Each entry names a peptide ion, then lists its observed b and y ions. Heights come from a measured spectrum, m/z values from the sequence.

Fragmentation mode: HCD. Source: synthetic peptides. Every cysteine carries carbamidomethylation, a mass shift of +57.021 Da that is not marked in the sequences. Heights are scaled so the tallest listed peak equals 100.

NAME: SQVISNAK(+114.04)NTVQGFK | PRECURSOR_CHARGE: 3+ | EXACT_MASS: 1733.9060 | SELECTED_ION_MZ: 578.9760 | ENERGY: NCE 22
ProductMz & Relative intensity & assignment \\
147.113 & 2 & y1 \\
216.098 & 50 & b2 \\
315.166 & 18 & b3 \\
351.203 & 5 & y3 \\
428.250 & 4 & b4 \\
471.754 & 2 & b8++ \\
479.261 & 5 & y4 \\
518.283 & 4 & y8++ \\
553.801 & 3 & y9++ \\
578.330 & 23 & y5 \\
610.823 & 5 & y10++ \\
629.325 & 1 & b6 \\
654.339 & 27 & y11++ \\
679.377 & 5 & y6 \\
710.881 & 55 & y12++ \\
760.415 & 100 & y13++ \\
793.420 & 12 & y7 \\
942.500 & 2 & b8 \\
1035.558 & 2 & y8 \\

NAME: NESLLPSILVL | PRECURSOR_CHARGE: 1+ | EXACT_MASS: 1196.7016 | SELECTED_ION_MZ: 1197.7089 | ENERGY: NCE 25
ProductMz & Relative intensity & assignment \\
244.093 & 6 & b2 \\
331.125 & 4 & b3 \\
444.209 & 22 & b4 \\
557.293 & 40 & b5 \\
641.423 & 100 & y6 \\
654.346 & 7 & b6 \\
741.378 & 6 & b7 \\
754.507 & 12 & y7 \\
854.462 & 26 & b8 \\
967.546 & 28 & b9 \\
1066.614 & 43 & b10 \\

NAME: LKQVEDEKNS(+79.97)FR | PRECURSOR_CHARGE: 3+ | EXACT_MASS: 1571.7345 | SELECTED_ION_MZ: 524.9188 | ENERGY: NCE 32
ProductMz & Relative intensity & assignment \\
175.119 & 46 & y1 \\
242.186 & 59 & b2 \\
322.187 & 100 & y2 \\
366.165 & 15 & y5++ \\
370.245 & 42 & b3 \\
430.687 & 23 & y6++ \\
469.313 & 9 & b4 \\
489.186 & 13 & y3 \\
552.721 & 13 & y8++ \\
602.256 & 29 & y9++ \\
603.229 & 25 & y4 \\
666.285 & 28 & y10++ \\
713.383 & 26 & b6 \\
730.332 & 27 & y11++ \\
731.324 & 22 & y5 \\
842.425 & 7 & b7 \\
975.393 & 17 & y7 \\
1104.436 & 16 & y8 \\

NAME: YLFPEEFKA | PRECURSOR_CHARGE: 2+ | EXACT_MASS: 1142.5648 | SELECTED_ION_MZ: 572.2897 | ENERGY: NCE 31
ProductMz & Relative intensity & assignment \\
218.150 & 11 & y2 \\
277.155 & 85 & b2 \\
360.682 & 30 & y6++ \\
365.218 & 14 & y3 \\
424.223 & 4 & b3 \\
434.216 & 26 & y7++ \\
494.261 & 12 & y4 \\
623.304 & 14 & y5 \\
720.356 & 100 & y6 \\
867.425 & 86 & y7 \\
980.509 & 11 & y8 \\

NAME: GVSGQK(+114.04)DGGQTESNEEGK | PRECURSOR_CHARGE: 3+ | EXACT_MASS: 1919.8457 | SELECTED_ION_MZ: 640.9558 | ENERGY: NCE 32
ProductMz & Relative intensity & assignment \\
147.113 & 6 & y1 \\
157.097 & 63 & b2 \\
204.134 & 39 & y2 \\
244.129 & 17 & b3 \\
301.151 & 5 & b4 \\
333.177 & 21 & y3 \\
429.209 & 6 & b5 \\
447.196 & 6 & y8++ \\
462.219 & 14 & y4 \\
511.225 & 2 & y9++ \\
514.741 & 1 & b10++ \\
565.265 & 4 & b11++ \\
576.262 & 20 & y5 \\
663.294 & 100 & y6 \\
671.347 & 6 & b6 \\
746.829 & 32 & y13++ \\
786.374 & 6 & b7 \\
792.337 & 57 & y7 \\
810.858 & 7 & y14++ \\
839.369 & 16 & y15++ \\
843.396 & 3 & b8 \\
882.885 & 49 & y16++ \\
893.385 & 88 & y8 \\
900.417 & 5 & b9 \\
1021.443 & 7 & y9 \\
1028.476 & 5 & b10 \\
1078.465 & 10 & y10 \\
1135.486 & 26 & y11 \\
1250.513 & 31 & y12 \\
1492.651 & 3 & y13 \\